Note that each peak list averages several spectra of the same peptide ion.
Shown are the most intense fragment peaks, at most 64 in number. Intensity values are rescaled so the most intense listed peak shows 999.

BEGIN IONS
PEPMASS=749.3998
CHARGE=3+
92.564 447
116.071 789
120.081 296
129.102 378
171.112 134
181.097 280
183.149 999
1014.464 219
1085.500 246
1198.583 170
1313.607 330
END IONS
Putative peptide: VDRPTAECAAALDKAPLPTPLP 0.60 or none of these 0.40
Annotation: y(1) = 116.071, b(10) = 1014.464, b(11) = 1085.500, b(12) = 1198.583, b(13) = 1313.607

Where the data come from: Source organism: Escherichia coli. Method used for fragmentation: HCD.